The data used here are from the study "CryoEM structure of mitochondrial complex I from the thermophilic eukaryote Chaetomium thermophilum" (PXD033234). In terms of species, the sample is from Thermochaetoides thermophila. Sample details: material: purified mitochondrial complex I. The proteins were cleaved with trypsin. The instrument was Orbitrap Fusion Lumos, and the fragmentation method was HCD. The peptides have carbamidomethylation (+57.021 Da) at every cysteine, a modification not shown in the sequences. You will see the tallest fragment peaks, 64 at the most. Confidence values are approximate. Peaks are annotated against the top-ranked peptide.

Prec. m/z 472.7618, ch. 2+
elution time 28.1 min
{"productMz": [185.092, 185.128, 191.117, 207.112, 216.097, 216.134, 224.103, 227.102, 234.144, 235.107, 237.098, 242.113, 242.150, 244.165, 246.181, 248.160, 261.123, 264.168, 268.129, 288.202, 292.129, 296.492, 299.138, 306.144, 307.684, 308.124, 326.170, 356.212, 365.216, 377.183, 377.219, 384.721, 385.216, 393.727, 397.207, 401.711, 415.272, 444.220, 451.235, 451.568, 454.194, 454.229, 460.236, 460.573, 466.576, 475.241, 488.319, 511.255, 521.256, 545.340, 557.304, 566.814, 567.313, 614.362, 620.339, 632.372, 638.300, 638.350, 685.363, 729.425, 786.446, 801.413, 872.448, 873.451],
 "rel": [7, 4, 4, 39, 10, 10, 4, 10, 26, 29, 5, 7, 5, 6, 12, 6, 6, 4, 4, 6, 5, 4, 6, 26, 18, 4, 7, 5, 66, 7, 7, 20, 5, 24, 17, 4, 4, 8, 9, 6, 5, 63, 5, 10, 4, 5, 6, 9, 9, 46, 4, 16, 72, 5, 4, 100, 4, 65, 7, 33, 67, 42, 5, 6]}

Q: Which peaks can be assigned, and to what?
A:
y2 +LR	288.202
y4 +SI	488.319
y5 +G	545.340
y6 +S	632.372
y7 +P	729.425
y7^2	365.216
y8 +G	786.446
y8^2	393.727
b3 +SAG	216.097
y5-H2O^2	264.168
y6-H2O	614.362
y6-H2O^2	307.684
y7-H2O^2	356.212
y8-H2O^2	384.721
y8-NH3^2	385.216
int GPS-H2O	224.103
int GPS	242.113

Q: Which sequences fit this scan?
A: SAGPSGSILR
Assignment confidence: 99%
Likely interfering peptide: AAYAIGYSK, 2+, precursor 472.25. Ions: y2 234.144, b3 306.144, b4 377.183, y3 397.207, y4 454.229, y5 567.313, y6 638.350, y7 801.413, y8 872.448